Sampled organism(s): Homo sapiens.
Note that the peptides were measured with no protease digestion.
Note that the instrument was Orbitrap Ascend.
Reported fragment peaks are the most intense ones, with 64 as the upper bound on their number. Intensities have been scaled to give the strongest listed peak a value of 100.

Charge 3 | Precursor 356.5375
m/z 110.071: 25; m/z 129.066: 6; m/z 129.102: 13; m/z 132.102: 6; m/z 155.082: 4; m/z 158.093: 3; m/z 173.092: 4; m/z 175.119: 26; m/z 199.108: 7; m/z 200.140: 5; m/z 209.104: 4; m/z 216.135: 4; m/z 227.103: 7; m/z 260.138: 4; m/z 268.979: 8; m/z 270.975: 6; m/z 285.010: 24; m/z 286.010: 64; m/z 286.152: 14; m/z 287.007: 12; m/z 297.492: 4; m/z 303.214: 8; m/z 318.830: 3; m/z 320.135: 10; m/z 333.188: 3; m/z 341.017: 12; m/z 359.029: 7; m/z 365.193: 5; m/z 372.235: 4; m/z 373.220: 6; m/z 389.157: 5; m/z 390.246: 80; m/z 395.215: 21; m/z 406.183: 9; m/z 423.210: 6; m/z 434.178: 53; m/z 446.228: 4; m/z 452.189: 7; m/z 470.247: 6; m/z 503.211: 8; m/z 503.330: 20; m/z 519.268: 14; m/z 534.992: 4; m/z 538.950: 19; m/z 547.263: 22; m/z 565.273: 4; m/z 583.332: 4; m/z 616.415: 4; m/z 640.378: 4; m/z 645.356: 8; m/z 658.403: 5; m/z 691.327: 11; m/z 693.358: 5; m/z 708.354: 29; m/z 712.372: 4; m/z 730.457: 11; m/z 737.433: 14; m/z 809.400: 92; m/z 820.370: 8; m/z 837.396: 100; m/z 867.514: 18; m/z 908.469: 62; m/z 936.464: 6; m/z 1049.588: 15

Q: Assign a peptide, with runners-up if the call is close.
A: EAHNILSKR
Posterior probability: 0.99
Other possibilities: none in contention

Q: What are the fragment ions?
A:
y3: 390.25
b4-H2O: 434.18
y1: 175.12
H immonium: 110.07
b5-H2O: 547.26
y4: 503.33
y7: 867.51
y6: 730.46
b3-H2O: 320.14
y2: 303.21
b4: 452.19
y3-NH3: 373.22
internal-HNI: 365.19
y5: 616.42
b5: 565.27
a2: 173.09
y3-H2O: 372.24
y1-NH3: 158.09
Likely also present: REHEREVL (3+, m/z 356.53): y1 132.10, b2 286.15, b3 423.21, y5 645.36, b5 708.35, b6 837.40, b7 936.46